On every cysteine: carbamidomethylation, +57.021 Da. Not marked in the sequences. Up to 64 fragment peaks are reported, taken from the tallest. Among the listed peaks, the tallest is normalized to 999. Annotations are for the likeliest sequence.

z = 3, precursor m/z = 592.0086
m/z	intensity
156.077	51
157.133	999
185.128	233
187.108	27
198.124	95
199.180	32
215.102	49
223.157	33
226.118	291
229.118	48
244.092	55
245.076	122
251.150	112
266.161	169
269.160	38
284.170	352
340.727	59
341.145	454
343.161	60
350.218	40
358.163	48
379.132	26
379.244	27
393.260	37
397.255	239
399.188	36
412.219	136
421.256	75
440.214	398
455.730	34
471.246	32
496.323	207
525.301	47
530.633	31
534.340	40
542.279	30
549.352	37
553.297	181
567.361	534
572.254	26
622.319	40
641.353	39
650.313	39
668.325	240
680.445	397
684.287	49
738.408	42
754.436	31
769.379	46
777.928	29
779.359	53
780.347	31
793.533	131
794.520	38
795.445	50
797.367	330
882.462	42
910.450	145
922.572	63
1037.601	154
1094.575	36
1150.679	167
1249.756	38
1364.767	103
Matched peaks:
  284.170 y(2)
  397.255 y(3)
  496.323 y(4)
  567.361 y(5)
  680.445 y(6)
  340.727 y(6)(2+)
  793.533 y(7)
  922.572 y(8)
  1037.601 y(9)
  1150.679 y(10)
  1249.756 y(11)
  1364.767 y(12)
  795.445 y(14)(2+)
  530.633 y(14)(3+)
  185.128 b(2)
  1094.575 b(10)
  266.161 y(2)-H2O
  379.244 y(3)-H2O
  738.408 y(13)-NH3(2+)
  157.133 a(2)
  187.108 internal DV-CO
  198.124 internal PQ-CO
  215.102 internal DV
  223.157 internal LH-CO
  226.118 internal PQ
  229.118 internal ID
  244.092 internal QD
  245.076 internal DE
  251.150 internal LH
  341.145 internal PQD
  343.161 internal QDV
  350.218 internal VLH
  358.163 internal IDE
  421.256 internal AVLH
  440.214 internal PQDV
  471.246 internal IDEL
  553.297 internal PQDVI
  668.325 internal PQDVID
Putative IDs:
#1 AIPQDVIDELLAVLHK, 0.99
Modified residues: none
Molecular formula: C81H136N20O24
Monoisotopic mass: 1773.0036 Da
Precursor error: +0.2 ppm
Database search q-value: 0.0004
Taxon: Cupriavidus metallidurans
Neutral mass: 1773.004 Da
Order not fixed by the main ion series: A1-I2, P3-Q4, H15-K16

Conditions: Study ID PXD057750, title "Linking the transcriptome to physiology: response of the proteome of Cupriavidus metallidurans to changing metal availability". The sample was prepared from Cupriavidus metallidurans CH34. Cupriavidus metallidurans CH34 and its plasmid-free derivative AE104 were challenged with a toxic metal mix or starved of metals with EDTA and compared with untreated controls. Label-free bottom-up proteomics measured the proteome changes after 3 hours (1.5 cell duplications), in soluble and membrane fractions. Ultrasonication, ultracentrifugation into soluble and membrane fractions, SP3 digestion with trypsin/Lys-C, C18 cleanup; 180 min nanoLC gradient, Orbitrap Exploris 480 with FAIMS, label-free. Conditions of this sample: medium: Tris-buffered mineral salt medium with sodium gluconate. Protein digestion was performed with trypsin. Instrument: Orbitrap Exploris 480, HCD.